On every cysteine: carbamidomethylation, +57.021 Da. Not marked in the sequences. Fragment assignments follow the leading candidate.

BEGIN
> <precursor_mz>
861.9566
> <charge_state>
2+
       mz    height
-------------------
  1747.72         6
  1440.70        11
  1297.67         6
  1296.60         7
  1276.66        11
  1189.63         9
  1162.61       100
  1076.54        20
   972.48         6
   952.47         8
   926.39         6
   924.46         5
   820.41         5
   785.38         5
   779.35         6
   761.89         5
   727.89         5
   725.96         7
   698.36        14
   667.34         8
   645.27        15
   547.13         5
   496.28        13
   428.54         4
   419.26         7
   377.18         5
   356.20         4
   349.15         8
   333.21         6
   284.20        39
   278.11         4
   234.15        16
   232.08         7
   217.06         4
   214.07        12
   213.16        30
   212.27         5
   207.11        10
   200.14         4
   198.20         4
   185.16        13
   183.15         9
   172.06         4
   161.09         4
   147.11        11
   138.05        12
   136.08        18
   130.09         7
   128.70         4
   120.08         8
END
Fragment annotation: 147.11 y1 +K; 234.15 y2 +S; 333.21 y3 +V; 496.28 y4 +Y; 952.47 y8; 1162.61 y10 +PL; 1276.66 y11 +N; 213.16 b2 +VL; 284.20 b3 +A; 130.09 y1-NH3; 185.16 a2; 278.11 int. YN; 349.15 int. AYN; 377.18 int. NVY; 667.34 int. PLDQNV; 136.08 imm(Y)
Potential peptides:
1. VLAYNPLDQNVYVSK	99%
Mods: none
Formula: C79H123N19O24
Calculated mass: 1721.8988 Da
Precursor error: -0.1 ppm
Intensity explained: 55%
Source protein: Chalcone isomerase-like (SAMN05444388_103442, A0A1M7D2B4)
Species: Flavobacterium johnsoniae
Precursor neutral mass: 1721.899 Da
Specificity: one end was not made by the enzyme

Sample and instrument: The origin of the sample is Flavobacterium johnsoniae. Sample conditions: strain: CJ1827 (streptomycin-resistant derivative of ATCC 17061); material: cell lysate; medium: Casitone Yeast Extract (CYE); extract: anti-GFP co-immunoprecipitation after DSSO cross-linking. Proteolysis was carried out with trypsin. Which instrument? Q Exactive Plus. The software merged each recognised isotope cluster into one peak at charge 1.